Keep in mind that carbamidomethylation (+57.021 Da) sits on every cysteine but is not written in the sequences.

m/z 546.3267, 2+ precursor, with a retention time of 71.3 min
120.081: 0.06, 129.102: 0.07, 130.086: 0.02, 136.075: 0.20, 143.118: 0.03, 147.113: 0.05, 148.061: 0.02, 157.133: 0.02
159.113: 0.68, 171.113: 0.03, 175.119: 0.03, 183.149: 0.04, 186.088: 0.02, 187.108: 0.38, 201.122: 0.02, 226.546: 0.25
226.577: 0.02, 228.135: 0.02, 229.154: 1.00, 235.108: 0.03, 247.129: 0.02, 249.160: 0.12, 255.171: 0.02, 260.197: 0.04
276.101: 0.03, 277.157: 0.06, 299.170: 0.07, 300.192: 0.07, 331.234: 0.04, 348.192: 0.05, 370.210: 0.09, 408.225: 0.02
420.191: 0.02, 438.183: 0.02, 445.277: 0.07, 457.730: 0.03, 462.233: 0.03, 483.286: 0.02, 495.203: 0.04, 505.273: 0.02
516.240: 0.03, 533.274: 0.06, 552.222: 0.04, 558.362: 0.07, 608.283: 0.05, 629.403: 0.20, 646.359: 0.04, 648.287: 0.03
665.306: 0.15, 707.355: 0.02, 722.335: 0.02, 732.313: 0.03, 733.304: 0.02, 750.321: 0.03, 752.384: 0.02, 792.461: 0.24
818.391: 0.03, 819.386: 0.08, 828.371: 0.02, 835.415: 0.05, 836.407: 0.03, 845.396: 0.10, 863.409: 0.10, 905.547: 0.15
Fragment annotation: 129.102 (y1-H2O), 130.086 (y1-NH3), 136.075 (immonium Y), 147.113 (y1), 159.113 (a2), 186.088 (int(NA)), 187.108 (b2), 228.135 (int(LN)), 235.108 (int(YA)), 249.160 (int(LY-CO)), 260.197 (y2), 277.157 (int(LY)), 299.170 (int(ALN)), 300.192 (b3), 331.234 (y3), 348.192 (int(LYA)), 370.210 (int(ALNA)), 445.277 (y4), 462.233 (int(YALN)), 558.362 (y5), 629.403 (y6), 792.461 (y7), 905.547 (y8)
Best candidate: SVLYALNAIK
Reliability: 99%
Mods: none; Chemical formula: C51H86N12O14; Theoretical neutral mass: 1090.6386 Da; Error: +0.2 ppm; Bonds covered: 8 of 9; Protein: Large ribosomal subunit protein uL10 (rplJ, A0ABX5QU46); Taxon: Fervidobacterium changbaicum; Observed mass: 1090.639 Da

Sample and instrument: This sample is of Fervidobacterium changbaicum origin. The sample: strain: CBS-1; genome: CP026721. The peptides come from proteins digested with trypsin. Instrument: Orbitrap Exploris 480.